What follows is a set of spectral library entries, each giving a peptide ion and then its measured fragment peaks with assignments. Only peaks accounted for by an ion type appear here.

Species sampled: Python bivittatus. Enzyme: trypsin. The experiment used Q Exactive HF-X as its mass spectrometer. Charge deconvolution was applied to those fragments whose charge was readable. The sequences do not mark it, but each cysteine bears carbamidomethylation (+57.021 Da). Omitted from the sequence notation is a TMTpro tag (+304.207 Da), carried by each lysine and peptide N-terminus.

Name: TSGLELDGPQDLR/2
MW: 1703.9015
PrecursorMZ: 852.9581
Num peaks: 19
175.119 10 y1
288.203 50 y2
305.214 4 whole tag
406.262 7 b1
550.316 3 b3
663.399 6 b4
668.336 3 y6-NH3
685.363 83 y6
764.447 2 a5
792.443 10 b5
800.388 2 y7
905.526 5 b6
913.474 5 y8
1020.554 30 b7
1077.574 5 b8
1212.622 2 y11
1299.653 5 y12
1417.712 9 b11
1704.908 100 prec
Probability: 0.99

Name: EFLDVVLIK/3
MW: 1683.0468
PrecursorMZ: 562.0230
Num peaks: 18
120.081 3 immonium F
185.165 3 internal-VL-CO
213.160 1 internal-VL
229.118 2 internal-LD
305.214 4 whole tag
376.187 2 internal-FLD
434.257 8 b1
451.320 54 y1
553.333 1 a2
564.404 40 y2
581.325 15 b2
677.488 19 y3
694.408 8 b3
776.556 4 y4
809.436 100 b4
880.508 1 a5
908.504 24 b5
1007.573 16 b6
Probability: 0.99

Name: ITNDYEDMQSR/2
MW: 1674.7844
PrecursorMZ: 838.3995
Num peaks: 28
136.076 5 immonium Y
158.092 3 y1-NH3
175.119 10 y1
245.124 2 y2-NH3
260.106 2 internal-MQ
262.151 3 y2
305.214 8 whole tag
373.183 2 y3-NH3
390.209 2 y3
390.304 10 a1
418.298 18 b1
504.223 2 y4-NH3
519.346 4 b2
521.250 43 y4
619.250 2 y5-NH3
633.390 3 b3
636.277 10 y5
748.416 16 b4
765.321 2 y6
911.479 3 b5
928.383 33 y7
1040.521 4 b6
1043.409 3 y8
1155.549 14 b7
1157.452 3 y9
1258.501 15 y10
1286.590 3 b8
1675.791 100 prec
Probability: 0.99

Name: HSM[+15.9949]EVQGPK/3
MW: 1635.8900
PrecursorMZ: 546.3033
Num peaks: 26
110.072 5 immonium H
221.640 9 b1 2+
235.075 4 internal-SM[+15.9949]
305.214 9 whole tag
364.117 4 internal-SM[+15.9949]E
414.278 9 a1
442.273 32 b1
451.320 37 y1
452.729 8 b5 2+
501.310 5 a2
511.294 19 b2-H2O
529.305 35 b2
548.373 67 y2
605.394 63 y3
612.342 15 b3-CH4SO
658.330 31 b3-H2O
676.340 39 b3
715.442 13 y4-H2O
716.425 28 y4-NH3
733.453 13 y4
741.385 46 b4-CH4SO
777.388 33 a4
787.373 10 b4-H2O
805.383 100 b4
840.454 5 b5-CH4SO
904.450 7 b5
Probability: 0.99